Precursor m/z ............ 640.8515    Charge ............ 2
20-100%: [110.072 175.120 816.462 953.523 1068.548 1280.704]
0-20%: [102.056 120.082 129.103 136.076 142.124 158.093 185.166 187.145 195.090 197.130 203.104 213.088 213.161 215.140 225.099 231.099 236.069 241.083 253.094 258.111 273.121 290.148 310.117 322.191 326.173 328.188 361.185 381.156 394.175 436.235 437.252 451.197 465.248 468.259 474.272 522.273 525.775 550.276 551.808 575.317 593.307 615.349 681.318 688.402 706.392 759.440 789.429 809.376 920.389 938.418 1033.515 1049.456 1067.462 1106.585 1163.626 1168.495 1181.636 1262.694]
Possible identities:
1) VLDHGAITLADR (confidence 99%)
Modified residues: none; Monoisotopic mass: 1279.6884 Da; Mass error: -0.0 ppm; Share of listed intensity explained: 81%; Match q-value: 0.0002; Neutral mass: 1279.688 Da; Residues whose order the peaks leave open: none
Marked peaks:
- 110.072: immonium H
- 158.093: y1-NH3
- 175.120: y1
- 185.166: a2
- 187.145: int. IT-CO
- 195.090: int. HG
- 197.130: int. IT-H2O
- 213.161: b2
- 215.140: int. IT
- 225.099: int. DH-CO
- 253.094: int. DH
- 273.121: y2-NH3
- 290.148: y2
- 310.117: int. DHG
- 328.188: b3
- 361.185: y3
- 381.156: int. DHGA
- 437.252: a4
- 465.248: b4
- 468.259: y9-H2O^2
- 474.272: y4
- 522.273: b5
- 525.775: y10-H2O^2
- 575.317: y5
- 593.307: b6
- 688.402: y6
- 706.392: b7
- 759.440: y7
- 789.429: b8-H2O
- 816.462: y8
- 953.523: y9
- 1068.548: y10
- 1106.585: b11
- 1163.626: y11-H2O
- 1181.636: y11
- 1280.704: prec

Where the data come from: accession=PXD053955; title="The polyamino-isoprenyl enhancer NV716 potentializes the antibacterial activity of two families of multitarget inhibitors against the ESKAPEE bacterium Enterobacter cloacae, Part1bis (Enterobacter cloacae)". Organism(s): Enterobacter cloacae. Protein digestion was performed with trypsin. Instrument of acquisition: Q Exactive Plus. Peaks come from MaxQuant's processed lists, in which most multiply charged fragments are given as 1+.